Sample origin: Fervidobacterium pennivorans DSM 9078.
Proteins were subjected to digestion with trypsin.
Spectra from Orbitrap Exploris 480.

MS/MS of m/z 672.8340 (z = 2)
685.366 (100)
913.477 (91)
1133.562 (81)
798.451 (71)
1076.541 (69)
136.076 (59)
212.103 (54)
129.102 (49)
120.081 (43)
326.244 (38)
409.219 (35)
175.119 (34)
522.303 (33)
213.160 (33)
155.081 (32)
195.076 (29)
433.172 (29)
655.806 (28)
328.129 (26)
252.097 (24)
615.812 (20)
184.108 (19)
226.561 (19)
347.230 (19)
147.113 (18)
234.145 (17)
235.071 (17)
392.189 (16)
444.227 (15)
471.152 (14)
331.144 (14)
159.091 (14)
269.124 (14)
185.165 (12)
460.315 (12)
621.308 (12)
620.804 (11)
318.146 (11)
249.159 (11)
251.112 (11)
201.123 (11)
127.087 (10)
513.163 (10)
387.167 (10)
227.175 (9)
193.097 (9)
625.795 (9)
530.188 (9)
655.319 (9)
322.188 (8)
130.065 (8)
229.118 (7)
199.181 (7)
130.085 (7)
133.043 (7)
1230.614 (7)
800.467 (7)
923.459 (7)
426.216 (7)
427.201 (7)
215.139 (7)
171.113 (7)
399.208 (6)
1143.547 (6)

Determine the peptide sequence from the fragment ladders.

Precursor record: m/z 672.8340 | charge 2+ | neutral mass 1343.653 Da.

With water plus a proton (19.018) as the starting point, the y ladder from the C-terminus reads:
y1 175.119: +156.101 = R
y2 322.188: +147.069 = F
y3 409.219: +87.031 = S
y4 522.303: +113.084 = L/I
y5 685.366: +163.063 = Y
y6 798.451: +113.085 = L/I
y7 913.477: +115.026 = D
y8 1076.541: +163.064 = Y
y9 1133.562: +57.021 = G
y10 1230.614: +97.052 = P
Mass difference, last y ion to MH+: 114.05 = N

b series, N-terminal end first, starting from the mass of a proton (1.007):
b2 212.103: +211.096 = tentatively N + P, order unknown
b3 269.124: +57.021 = G

The matching sequence is NPGYDIYISFR, which has a calculated mass of 1343.651 Da. The steps do not tell L from I, so the letters chosen there are not shown by the ladders.

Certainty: almost certain
Annotation:
120.081: immonium F
127.087: internal PG-CO
136.076: immonium Y
155.081: internal PG
175.119: y1
184.108: a2
195.076: b2-NH3
201.123: internal IS
212.103: b2
229.118: internal DI
251.112: b3-H2O
252.097: b3-NH3
269.124: b3
318.146: internal PGY
322.188: y2
392.189: y3-NH3
409.219: y3
433.172: internal PGYD
522.303: y4
530.188: b5-NH3
615.812: y10(2+)
685.366: y5
798.451: y6
913.477: y7
1076.541: y8
1133.562: y9
1230.614: y10